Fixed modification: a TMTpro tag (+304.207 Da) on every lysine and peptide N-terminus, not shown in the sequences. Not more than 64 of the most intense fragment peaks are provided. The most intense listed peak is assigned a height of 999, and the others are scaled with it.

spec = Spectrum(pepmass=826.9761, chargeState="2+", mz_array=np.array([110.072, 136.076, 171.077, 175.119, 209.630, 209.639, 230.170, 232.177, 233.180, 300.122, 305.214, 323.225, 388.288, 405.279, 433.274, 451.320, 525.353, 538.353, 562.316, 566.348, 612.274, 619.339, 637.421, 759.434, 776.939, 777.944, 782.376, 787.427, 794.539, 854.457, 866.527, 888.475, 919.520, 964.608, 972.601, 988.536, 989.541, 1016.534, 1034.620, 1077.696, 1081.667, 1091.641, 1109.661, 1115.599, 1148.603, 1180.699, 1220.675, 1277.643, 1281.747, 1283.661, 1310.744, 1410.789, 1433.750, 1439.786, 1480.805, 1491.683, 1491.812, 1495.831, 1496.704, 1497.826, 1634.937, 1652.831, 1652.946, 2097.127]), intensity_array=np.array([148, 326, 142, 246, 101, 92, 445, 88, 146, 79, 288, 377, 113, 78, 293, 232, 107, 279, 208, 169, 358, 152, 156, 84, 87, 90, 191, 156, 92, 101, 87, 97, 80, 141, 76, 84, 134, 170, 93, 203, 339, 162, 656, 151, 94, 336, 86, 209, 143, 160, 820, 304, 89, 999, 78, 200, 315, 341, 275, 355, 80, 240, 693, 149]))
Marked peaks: {"parent+": 1652.95, "b1+": 433.27, "intact tag": 305.21, "y2+": 538.35, "y1+": 451.32, "b2+": 562.32, "b7+": 1016.53, "y8+": 1091.64, "b5+": 787.43, "y3+": 637.42, "b3+": 619.34, "b8+": 1115.60, "b6+": 888.48, "y7+": 1034.62, "y5+": 866.53, "y9+": 1220.68, "a5+": 759.43, "a7+": 988.54, "a1+": 405.28}
Peptide call: QEGPATQVSK
P(correct): 99%
Competing matches: -
Calculated mass: 1651.9390 Da | Precursor mass error: -0.8 ppm | Intensity explained: 26% | Backbone bonds with an ion: 8 of 9 | Protein's organism: Homo sapiens | Measured neutral mass: 1651.938 Da

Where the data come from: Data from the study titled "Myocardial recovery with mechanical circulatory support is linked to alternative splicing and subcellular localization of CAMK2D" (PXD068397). Organism(s): Homo sapiens. Peptides were generated by digestion with trypsin. Acquisition instrument: Q Exactive HF-X. Fragments with a clear isotope pattern were recalculated as singly charged ions.